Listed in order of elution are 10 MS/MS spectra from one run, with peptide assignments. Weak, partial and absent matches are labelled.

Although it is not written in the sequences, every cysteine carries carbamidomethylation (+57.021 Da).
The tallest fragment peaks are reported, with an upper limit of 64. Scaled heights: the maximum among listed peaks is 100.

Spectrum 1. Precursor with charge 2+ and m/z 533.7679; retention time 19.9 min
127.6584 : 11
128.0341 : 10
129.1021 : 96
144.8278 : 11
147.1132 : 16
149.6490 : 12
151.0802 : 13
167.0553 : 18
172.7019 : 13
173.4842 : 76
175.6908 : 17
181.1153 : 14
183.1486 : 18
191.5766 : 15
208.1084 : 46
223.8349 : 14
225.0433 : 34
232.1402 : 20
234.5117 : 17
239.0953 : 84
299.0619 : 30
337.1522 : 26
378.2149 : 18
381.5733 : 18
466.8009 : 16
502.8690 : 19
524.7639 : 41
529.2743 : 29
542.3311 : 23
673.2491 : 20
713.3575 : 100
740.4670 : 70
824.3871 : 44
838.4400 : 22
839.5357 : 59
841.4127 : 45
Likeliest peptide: QPQPSPAEGR (prob. 90%)
What each peak is: 713.3575 = y7; 208.1084 = b2-H2O; 841.4127 = y8; 824.3871 = y8-NH3; 524.7639 = precursor-H2O(2+); 529.2743 = y5; 337.1522 = b3-NH3; 232.1402 = y2

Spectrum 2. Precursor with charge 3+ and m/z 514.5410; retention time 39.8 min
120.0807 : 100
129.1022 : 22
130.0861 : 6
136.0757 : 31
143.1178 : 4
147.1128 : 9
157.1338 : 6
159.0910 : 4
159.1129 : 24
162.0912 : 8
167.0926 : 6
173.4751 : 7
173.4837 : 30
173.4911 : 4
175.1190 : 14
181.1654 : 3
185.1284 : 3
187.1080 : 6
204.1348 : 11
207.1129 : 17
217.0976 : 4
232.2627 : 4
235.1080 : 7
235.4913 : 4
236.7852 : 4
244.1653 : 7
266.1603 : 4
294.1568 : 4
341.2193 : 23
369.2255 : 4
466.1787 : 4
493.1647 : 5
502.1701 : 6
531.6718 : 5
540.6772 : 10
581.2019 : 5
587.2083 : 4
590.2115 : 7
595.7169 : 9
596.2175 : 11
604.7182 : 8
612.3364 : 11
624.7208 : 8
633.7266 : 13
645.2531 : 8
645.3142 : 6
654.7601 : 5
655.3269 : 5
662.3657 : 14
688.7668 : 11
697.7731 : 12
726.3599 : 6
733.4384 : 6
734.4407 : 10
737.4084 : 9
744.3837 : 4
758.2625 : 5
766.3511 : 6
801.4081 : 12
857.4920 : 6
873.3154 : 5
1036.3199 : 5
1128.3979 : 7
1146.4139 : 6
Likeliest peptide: none found

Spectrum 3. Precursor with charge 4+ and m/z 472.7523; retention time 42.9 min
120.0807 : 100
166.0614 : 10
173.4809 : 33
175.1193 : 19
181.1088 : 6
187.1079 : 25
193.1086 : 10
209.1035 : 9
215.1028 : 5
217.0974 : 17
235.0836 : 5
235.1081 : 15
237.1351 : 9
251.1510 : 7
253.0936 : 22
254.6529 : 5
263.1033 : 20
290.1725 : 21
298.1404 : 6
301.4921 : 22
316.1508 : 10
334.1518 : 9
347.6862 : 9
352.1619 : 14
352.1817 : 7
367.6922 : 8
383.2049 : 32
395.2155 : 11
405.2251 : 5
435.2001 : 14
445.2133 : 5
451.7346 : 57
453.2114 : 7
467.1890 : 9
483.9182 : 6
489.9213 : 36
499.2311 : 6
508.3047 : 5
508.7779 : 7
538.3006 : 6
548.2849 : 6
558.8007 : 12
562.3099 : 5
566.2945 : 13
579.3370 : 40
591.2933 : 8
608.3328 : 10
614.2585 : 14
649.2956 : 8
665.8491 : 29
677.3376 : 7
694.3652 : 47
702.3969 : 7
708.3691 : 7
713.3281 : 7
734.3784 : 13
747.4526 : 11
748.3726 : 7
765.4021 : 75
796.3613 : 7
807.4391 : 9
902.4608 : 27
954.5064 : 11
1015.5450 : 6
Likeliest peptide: no peptide assigned

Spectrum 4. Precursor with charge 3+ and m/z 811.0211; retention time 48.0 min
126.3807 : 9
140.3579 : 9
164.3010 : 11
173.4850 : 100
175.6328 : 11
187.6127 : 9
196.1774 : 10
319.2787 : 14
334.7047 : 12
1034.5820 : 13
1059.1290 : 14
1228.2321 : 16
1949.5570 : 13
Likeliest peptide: MAYSDTTMMSDDIDWLRSHR (prob. 45%)
What each peak is: 334.7047 = y5(2+)

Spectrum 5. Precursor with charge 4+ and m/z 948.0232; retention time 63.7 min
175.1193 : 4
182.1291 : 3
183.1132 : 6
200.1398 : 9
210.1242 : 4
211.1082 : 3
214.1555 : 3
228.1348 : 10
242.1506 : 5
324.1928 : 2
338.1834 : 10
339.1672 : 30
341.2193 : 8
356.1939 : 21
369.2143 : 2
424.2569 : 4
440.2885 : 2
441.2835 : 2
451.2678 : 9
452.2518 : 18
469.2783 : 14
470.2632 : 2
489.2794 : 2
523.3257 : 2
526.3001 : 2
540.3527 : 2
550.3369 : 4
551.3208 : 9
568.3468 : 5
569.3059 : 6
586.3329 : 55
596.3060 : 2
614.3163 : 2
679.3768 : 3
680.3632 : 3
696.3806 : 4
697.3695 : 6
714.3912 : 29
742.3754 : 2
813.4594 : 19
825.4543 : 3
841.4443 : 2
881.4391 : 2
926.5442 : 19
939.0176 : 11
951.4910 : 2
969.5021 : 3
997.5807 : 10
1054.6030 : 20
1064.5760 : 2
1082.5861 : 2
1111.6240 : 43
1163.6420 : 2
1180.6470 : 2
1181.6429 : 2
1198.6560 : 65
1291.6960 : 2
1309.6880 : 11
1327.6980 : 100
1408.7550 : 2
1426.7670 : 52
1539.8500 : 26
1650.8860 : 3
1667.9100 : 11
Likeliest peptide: no peptide assigned

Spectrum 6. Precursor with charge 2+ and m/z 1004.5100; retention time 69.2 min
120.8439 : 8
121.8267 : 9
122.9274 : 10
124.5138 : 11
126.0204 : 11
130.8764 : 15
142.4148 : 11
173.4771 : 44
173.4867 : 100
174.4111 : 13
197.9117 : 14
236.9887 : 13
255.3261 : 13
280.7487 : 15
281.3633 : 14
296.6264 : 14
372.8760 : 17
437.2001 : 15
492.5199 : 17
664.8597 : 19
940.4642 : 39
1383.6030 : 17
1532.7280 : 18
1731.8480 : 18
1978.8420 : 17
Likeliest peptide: no confident match

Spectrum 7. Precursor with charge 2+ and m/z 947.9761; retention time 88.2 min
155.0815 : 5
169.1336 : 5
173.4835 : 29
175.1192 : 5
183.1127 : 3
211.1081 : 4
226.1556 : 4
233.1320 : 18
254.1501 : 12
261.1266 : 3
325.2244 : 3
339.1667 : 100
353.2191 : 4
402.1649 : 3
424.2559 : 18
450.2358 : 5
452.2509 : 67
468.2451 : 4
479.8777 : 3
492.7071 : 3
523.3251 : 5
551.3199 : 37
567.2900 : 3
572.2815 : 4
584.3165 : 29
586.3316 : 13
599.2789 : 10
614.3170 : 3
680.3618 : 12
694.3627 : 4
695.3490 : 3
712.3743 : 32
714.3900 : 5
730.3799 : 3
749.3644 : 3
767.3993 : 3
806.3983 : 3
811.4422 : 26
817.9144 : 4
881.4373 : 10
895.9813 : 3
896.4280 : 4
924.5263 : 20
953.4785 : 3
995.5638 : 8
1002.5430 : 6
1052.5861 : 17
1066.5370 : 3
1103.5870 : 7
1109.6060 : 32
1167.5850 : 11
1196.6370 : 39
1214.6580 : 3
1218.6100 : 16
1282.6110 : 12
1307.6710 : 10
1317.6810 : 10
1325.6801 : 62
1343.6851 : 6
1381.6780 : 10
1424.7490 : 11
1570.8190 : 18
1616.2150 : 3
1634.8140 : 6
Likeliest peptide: M(ox)IPGVVDTGLFINM(ox)AER (prob. 90%)
What each peak is: 1570.8190 = y15-CH4SO; 233.1320 = a2; 1218.6100 = y11-CH4SO; 1282.6110 = y11; 1167.5850 = y10; 1317.6810 = y12-CH4SO; 1381.6780 = y12; 1103.5870 = y10-CH4SO; 1002.5430 = y9-CH4SO; 1634.8140 = y15; 175.1192 = y1; 817.9144 = y15(2+); 896.4280 = y7; 572.2815 = y5-CH4SO; 261.1266 = b2; 1066.5370 = y9; 749.3644 = y6

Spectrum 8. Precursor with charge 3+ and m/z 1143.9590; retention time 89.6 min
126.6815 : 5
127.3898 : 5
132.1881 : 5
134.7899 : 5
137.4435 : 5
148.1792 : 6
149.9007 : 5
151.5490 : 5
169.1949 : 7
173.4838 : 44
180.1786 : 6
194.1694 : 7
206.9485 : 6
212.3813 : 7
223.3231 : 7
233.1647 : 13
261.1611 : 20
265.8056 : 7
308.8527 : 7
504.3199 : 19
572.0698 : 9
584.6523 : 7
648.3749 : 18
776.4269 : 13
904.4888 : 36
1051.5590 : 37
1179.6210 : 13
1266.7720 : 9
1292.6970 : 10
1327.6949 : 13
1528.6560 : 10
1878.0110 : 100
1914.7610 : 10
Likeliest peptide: no confident match

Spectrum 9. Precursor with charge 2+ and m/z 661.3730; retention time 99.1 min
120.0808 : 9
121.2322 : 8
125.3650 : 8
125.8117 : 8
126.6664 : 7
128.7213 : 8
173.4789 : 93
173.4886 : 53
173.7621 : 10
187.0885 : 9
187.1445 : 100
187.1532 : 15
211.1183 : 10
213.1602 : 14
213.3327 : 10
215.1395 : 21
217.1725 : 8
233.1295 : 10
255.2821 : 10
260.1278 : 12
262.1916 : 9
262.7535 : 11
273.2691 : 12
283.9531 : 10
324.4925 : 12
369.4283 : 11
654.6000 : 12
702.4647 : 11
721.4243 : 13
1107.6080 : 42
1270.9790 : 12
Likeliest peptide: TIADSLINSFLK (prob. 60%)
What each peak is: 187.1445 = a2; 1107.6080 = y10; 215.1395 = b2; 721.4243 = y6; 120.0808 = F immonium

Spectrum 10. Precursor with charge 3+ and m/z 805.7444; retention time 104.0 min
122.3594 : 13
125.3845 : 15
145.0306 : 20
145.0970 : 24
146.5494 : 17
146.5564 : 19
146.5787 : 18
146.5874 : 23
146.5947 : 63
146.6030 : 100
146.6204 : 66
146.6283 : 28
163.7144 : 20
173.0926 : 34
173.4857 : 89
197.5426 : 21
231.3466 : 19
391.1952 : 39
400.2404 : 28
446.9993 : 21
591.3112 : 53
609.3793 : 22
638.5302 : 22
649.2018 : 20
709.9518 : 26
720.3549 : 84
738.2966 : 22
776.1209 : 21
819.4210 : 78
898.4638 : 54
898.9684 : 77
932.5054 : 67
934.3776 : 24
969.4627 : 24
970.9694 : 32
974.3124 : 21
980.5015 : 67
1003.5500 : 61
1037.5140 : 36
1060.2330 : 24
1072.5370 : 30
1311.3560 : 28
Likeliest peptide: no reliable match

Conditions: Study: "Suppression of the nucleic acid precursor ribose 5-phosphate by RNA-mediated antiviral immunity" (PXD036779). Organism(s): Homo sapiens. The study asks how the antiviral kinase PKR changes host glucose metabolism, and proposes that it phosphorylates and inhibits ribose 5-phosphate isomerase A (RPIA). In this proteomics part, split-Venus-tagged RPIA was co-expressed in PKR-suppressed HEK293 cells with either wild-type PKR or kinase-dead PKR (K296R). Complexes were captured by GFP-Trap to map phosphorylated residues. Recorded for this sample: strain: HEK293 (PKR suppressed); material: cells; time: 48 h after transfection; extract: GFP-Trap pull-down, tryptic digest. Proteins were cut into peptides with trypsin. For these measurements the instrument was Orbitrap Fusion.